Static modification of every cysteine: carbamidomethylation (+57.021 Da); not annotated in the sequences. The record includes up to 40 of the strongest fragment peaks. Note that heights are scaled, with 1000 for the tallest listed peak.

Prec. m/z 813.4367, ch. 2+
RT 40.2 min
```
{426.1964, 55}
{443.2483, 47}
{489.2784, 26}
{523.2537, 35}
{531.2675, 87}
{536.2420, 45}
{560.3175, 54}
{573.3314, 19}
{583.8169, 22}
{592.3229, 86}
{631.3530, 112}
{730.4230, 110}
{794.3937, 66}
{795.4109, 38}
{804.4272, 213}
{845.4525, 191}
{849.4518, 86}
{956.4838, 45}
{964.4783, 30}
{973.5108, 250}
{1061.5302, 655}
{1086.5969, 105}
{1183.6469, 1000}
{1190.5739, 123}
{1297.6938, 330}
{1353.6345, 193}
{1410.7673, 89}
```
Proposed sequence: QSLNPLQDVAANISR
Confidence in the match: near certain
Chemical formula: C68H116N22O24; Monoisotopic mass: 1624.8533 Da; Intensity explained: 66%; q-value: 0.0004; Residues whose order the peaks leave open: Q1-S2, N12-R15
Explained peaks: y11+ (1183.6469), y12+ (1297.6938), y9+ (973.5108), precursor-H2O++ (804.4272), y8+ (845.4525), y6+ (631.3530), y7+ (730.4230), y10+ (1086.5969), y13+ (1410.7673), y11++ (592.3229), b4-NH3+ (426.1964), y5+ (560.3175), y9-NH3+ (956.4838), b5-NH3+ (523.2537), y4+ (489.2784), y11-NH3++ (583.8169)

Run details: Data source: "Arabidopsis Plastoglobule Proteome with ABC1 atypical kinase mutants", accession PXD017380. organism=Arabidopsis thaliana. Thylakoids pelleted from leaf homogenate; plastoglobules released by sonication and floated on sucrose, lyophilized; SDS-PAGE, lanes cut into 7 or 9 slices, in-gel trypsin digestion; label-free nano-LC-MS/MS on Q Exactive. Sample details: strain: Col-0; time: 2.5 weeks growth; medium: soil, 16 hour photoperiod. The peptides come from proteins digested with trypsin. Source instrument: Q Exactive.